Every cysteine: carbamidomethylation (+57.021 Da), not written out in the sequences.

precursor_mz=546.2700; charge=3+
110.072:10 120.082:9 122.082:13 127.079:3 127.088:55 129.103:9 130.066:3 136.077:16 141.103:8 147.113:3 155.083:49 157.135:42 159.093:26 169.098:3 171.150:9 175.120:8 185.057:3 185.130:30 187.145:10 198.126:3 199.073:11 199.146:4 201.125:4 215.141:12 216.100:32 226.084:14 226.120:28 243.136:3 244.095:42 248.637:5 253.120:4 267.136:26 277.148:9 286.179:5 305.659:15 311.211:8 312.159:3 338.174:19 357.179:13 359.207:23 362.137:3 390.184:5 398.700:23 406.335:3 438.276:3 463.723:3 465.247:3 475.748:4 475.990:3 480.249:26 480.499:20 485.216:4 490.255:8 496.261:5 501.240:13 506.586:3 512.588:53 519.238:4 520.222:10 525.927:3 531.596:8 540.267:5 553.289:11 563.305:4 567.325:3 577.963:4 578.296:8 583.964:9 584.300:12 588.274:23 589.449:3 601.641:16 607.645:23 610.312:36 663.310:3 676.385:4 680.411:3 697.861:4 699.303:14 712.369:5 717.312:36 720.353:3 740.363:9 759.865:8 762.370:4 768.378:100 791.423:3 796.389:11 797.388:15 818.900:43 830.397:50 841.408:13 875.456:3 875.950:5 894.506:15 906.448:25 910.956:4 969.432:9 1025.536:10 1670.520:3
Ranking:
1. TPIRDEEWGGHSPR, 0.99
Calculated mass: 1635.7754 Da; Matched intensity: 31%; Bonds covered: 9 of 13; Protein match: Lipolysis-stimulated lipoprotein receptor (LSR, Q86X29); Species: Homo sapiens; Observed mass: 1635.788 Da; Order not fixed by the main ion series: P2-I3, R4-E6, S12-P13
Fragment ions:
110.072 immonium H
159.093 immonium W
175.120 y1
248.637 y4++
277.148 y5++
305.659 y6++
359.207 y3
390.184 y7-NH3++
398.700 y7++
512.588 y13+++
540.267 precursor-H2O+++
553.289 y5
610.312 y6
663.310 y11++
712.369 b6
740.363 internal PIRDEE
759.865 y13-NH3++
768.378 y13++
796.389 y7
818.900 precursor++
841.408 b7

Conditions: Material from Homo sapiens was analysed. Fragmentation technique: HCD.